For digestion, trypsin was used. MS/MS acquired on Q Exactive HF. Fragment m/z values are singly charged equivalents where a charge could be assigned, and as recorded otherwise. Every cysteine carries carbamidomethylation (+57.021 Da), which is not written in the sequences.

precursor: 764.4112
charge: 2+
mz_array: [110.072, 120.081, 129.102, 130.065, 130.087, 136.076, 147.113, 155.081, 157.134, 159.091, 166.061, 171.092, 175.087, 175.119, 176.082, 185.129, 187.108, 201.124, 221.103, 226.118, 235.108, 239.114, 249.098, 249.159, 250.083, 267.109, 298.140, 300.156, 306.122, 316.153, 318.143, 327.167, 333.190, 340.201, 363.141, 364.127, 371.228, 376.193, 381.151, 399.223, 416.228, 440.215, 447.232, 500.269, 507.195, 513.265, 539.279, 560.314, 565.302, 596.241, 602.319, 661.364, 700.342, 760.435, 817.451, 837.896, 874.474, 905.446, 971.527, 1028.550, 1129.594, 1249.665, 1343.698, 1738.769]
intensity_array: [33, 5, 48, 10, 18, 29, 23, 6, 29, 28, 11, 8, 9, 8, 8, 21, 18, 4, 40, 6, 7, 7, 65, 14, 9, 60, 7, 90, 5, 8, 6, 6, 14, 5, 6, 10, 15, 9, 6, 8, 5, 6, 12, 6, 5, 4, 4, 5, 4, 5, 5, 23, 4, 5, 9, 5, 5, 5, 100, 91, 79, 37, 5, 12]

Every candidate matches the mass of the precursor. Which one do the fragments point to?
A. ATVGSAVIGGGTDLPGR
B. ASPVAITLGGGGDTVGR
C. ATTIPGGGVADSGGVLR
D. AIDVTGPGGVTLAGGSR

Candidate D.

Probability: 0.99
Fragment assignments: y1 = 175.119; y4 = 376.193; y5 = 447.232; y6 = 560.314; y7 = 661.364; y8 = 760.435; y9 = 817.451; y10 = 874.474; y11 = 971.527; y12 = 1028.550; y13 = 1129.594; y13^2+ = 565.302; y15 = 1343.698; b2 = 185.129; b3 = 300.156; b4 = 399.223; b5 = 500.269; b6-H2O = 539.279; a2 = 157.134; a4 = 371.228; int(GP) = 155.081; int(VT) = 201.124; int(DVT-H2O) = 298.140; int(DVT) = 316.153